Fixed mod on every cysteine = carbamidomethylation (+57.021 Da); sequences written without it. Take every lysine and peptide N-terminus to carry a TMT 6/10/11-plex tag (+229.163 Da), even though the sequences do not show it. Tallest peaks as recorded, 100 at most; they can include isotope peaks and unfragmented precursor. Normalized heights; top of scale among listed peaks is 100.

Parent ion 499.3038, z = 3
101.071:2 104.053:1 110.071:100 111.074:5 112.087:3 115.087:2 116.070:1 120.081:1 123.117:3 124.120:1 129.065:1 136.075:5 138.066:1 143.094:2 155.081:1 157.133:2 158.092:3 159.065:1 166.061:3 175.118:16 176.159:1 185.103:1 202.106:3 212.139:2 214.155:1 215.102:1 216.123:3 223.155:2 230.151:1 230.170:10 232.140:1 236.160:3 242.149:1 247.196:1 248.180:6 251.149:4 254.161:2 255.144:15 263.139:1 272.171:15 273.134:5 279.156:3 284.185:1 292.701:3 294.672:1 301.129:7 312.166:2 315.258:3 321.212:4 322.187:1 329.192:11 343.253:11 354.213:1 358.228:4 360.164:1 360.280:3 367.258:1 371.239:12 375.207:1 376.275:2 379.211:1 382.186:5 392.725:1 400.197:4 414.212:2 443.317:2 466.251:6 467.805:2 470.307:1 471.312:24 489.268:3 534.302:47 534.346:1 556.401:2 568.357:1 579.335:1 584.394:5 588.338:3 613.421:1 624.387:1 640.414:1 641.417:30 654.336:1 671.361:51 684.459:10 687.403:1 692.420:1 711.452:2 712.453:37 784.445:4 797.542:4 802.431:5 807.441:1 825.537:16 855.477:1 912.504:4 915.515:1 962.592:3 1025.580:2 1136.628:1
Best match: IQLGALHYVPR
Probability: 99%
Competing matches: nothing close
Modified residues: only the fixed ones
Elemental formula: C67[13C]4H115N18[15N]O16
Precursor mass error: +1.5 ppm
Intensity explained: 81%
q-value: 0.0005
Protein match: Dynactin subunit 4 (NEMVEDRAFT_v1g128647, A7SR94)
Position in protein: 344-354
Neutral mass: 1494.890 Da
Residues whose order the peaks leave open: none
Explained peaks: 110.071: imm. H; 671.361: y5; 534.302: y4; 712.453: b5; 641.417: b4; 471.312: b2; 825.537: b6; 175.118: y1; 272.171: y2; 255.144: y2-NH3; 371.239: y3; 343.253: b1; 230.170: cleaved tag; 684.459: a5; 301.129: HY internal; 273.134: HY-CO internal; 584.394: b3; 111.074: imm. H iso1; 136.075: imm. Y; 251.149: LH internal; 797.542: a6; 912.504: y8; 784.445: y6; 400.197: HYV internal; 158.092: y1-NH3; 315.258: a1; 112.087: imm. R-NH3; 962.592: b7; 223.155: LH-CO internal; 414.212: LHY internal; 443.317: a2; 101.071: imm. Q; 254.161: y2-H2O; 1025.580: y9; 556.401: a3; 392.725: y6++; 855.477: y7; 242.149: QL internal; 1136.628: y10-NH3; 214.155: QL-CO internal; 354.213: y3-NH3; 263.139: YV internal; 624.387: b4-NH3; 654.336: y5-NH3; 322.187: ALH internal; 129.065: GA internal; 613.421: a4; 379.211: GALH internal

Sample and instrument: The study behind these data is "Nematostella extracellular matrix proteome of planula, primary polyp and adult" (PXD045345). The sample was taken from Nematostella vectensis. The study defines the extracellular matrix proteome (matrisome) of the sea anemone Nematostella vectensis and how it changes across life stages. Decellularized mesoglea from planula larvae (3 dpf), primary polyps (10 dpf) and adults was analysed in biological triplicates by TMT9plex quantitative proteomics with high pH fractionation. Sample conditions: material: decellularized mesoglea (extracellular matrix). Peptides were produced with trypsin as the protease. Instrument for these spectra: Q Exactive.